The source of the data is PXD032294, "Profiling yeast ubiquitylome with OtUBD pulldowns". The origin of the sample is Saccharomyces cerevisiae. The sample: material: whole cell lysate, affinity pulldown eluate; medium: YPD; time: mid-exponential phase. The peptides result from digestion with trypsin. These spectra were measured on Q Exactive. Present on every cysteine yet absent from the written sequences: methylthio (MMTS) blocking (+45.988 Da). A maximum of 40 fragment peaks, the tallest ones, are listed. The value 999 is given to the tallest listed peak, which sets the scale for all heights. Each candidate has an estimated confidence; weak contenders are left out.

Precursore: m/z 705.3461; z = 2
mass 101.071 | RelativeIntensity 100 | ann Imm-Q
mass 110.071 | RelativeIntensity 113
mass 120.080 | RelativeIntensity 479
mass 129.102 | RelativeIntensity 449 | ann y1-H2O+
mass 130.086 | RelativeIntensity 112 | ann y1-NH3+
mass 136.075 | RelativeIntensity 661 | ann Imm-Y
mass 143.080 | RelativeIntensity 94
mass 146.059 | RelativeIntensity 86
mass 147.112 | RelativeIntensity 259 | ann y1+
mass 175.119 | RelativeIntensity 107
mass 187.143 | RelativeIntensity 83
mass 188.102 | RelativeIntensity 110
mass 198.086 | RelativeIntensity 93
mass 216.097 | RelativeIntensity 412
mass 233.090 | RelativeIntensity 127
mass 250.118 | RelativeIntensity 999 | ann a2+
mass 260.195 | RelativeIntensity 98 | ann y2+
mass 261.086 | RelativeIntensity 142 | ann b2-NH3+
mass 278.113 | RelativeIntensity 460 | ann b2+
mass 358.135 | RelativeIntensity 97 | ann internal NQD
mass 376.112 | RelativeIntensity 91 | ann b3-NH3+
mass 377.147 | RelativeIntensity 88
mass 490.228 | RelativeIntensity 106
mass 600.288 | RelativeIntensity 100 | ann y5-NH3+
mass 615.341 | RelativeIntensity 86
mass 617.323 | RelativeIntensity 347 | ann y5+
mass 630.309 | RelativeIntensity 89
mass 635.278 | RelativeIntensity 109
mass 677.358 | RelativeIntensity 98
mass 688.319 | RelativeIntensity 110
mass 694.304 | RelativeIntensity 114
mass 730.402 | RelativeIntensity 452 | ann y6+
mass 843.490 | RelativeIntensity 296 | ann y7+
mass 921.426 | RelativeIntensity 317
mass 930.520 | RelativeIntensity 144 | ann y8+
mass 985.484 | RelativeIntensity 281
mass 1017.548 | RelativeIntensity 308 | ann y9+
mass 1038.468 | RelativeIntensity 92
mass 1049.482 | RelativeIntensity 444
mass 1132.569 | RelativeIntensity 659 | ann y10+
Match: NYDSSIINQDIK (99%)
Calculated mass: 1408.6834 Da | Precursor mass error: -4.1 ppm | Cleavages seen: 8 of 11 | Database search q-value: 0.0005 | Precursor neutral mass: 1408.678 Da